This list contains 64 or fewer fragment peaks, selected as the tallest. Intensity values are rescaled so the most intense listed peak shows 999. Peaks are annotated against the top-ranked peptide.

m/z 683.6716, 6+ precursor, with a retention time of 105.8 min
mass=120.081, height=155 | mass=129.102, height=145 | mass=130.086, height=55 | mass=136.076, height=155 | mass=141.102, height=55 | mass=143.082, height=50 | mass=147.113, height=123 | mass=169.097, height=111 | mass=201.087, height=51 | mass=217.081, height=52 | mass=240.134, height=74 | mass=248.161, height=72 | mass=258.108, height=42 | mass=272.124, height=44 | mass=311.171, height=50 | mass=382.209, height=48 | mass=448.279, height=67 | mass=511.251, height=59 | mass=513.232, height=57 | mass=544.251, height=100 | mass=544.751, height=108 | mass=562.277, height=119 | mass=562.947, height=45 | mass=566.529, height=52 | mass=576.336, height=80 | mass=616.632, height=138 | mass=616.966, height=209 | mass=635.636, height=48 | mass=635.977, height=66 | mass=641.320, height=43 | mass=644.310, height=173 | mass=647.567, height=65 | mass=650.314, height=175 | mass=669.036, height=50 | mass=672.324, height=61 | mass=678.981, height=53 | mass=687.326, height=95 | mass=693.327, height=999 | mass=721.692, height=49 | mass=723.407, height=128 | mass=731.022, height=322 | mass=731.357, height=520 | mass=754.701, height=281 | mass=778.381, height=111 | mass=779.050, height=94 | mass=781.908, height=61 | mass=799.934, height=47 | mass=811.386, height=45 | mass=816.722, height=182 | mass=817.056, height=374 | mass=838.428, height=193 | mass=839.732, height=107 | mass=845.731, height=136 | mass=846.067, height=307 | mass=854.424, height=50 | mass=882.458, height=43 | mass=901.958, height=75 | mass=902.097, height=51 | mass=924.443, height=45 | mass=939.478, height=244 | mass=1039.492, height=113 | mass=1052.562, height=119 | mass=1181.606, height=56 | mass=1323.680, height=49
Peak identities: {"imm F": 120.081, "y1-18": 129.102, "y1-17": 130.086, "imm Y": 136.076, "PA-28 internal": 141.102, "AA internal": 143.082, "y1": 147.113, "PA internal": 169.097, "b2": 201.087, "TD internal": 217.081, "PAA internal": 240.134, "y2": 248.161, "AAD internal": 258.108, "AAE internal": 272.124, "PAAA internal": 311.171, "PAAAA internal": 382.209, "y4": 448.279, "PAAAAE internal": 511.251, "b9^2+": 544.251, "b9^2+ isotope": 544.751, "b15^3+": 562.277, "y5": 576.336, "b16^3+": 616.632, "b16^3+ isotope": 616.966, "b17^3+": 650.314, "b18^3+": 693.327, "y6": 723.407, "b19^3+": 731.022, "b19^3+ isotope": 731.357, "b20^3+": 754.701, "b21^3+": 778.381, "y15^2+": 781.908, "b22^3+": 816.722, "b22^3+ isotope": 817.056, "y7": 838.428, "b23^3+": 845.731, "b23^3+ isotope": 846.067, "b16^2+": 924.443, "y8": 939.478, "b18^2+": 1039.492, "y9": 1052.562, "y10": 1181.606, "y12": 1323.680}
Best candidate: AERRSWGEDARDALAYTELAADSPAAAAELTDFQTVTK (0.99)
PTMs: none
Calculated monoisotopic mass: 4095.9774 Da
Precursor error: +2.1 ppm
Explained intensity: 83%
Bond coverage: 21 of 37
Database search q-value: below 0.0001
Source protein: Uncharacterized protein LOC113496765 (LOC113496765, A0A7E5VU75)
Residues whose order the peaks leave open: A1-E2, R3-D9, A10-A15, P24-A26, T35-V36

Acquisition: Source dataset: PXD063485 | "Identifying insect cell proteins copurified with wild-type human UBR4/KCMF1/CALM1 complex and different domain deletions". Sample source (organism): Trichoplusia ni. The sample: strain: High Five cells; material: purified recombinant human UBR4/KCMF1/CALM1 complex with copurified insect proteins; extract: HisTrap affinity and size-exclusion purification. Cleavage enzyme: trypsin. Precursors were fragmented using HCD; instrument: Orbitrap Exploris 480.